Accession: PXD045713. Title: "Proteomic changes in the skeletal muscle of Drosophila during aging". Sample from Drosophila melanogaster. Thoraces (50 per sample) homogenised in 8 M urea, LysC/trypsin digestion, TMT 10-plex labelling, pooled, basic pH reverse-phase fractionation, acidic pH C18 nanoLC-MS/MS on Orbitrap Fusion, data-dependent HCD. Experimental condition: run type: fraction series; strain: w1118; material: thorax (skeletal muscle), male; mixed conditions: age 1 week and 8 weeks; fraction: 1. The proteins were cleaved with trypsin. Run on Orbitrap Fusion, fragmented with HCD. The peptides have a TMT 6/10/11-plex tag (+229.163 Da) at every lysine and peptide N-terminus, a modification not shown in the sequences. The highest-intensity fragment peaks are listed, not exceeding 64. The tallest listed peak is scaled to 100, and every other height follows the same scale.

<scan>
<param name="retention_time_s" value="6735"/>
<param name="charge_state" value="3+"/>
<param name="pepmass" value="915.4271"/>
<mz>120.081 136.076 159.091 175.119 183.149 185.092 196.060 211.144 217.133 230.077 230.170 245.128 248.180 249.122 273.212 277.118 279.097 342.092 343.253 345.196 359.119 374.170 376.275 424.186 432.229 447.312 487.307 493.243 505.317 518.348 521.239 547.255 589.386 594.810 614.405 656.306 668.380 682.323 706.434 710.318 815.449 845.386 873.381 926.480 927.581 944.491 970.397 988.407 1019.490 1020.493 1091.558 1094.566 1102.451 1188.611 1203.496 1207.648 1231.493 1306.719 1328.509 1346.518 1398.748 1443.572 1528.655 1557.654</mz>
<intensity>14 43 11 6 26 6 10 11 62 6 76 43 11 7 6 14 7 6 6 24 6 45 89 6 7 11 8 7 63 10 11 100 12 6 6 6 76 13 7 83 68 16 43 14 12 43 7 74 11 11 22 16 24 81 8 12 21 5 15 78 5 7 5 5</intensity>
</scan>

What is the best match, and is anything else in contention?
{"DSDYYDNEDPLPFEFYEK": "99%"}

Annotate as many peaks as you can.
120.081: immonium F, 136.076: immonium Y, 183.149: int. PL-CO, 211.144: int. PL, 217.133: int. PF-CO, 230.077: int. DN, 230.170: intact tag, 245.128: int. PF, 249.122: int. FE-CO, 277.118: int. FE, 279.097: int. DY, 345.196: b1, 359.119: int. DNE, 374.170: int. PFE, 376.275: y1, 424.186: int. FEF, 432.229: b2, 487.307: y2-H2O, 505.317: y2, 521.239: int. PFEF, 547.255: b3, 594.810: y7++, 668.380: y3, 682.323: a4, 710.318: b4, 815.449: y4, 845.386: a5, 873.381: b5, 926.480: y5-H2O, 944.491: y5, 970.397: b6-H2O, 988.407: b6, 1091.558: y6, 1102.451: b7, 1188.611: y7, 1203.496: a8, 1231.493: b8, 1328.509: b9-H2O, 1346.518: b9, 1398.748: y9, 1443.572: b10

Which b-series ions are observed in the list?
b1, b2, b3, b4, b5, b6, b7, b8, b9 and b10.

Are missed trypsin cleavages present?
Missed cleavages: none.

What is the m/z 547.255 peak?
m/z 547.255 is assigned as b3, that is, the first 3 residues (DSD), charge 1+.

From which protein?
Endonuclease G inhibitor, isoform A (EndoGI, Q9V3V9), residues 328 to 345.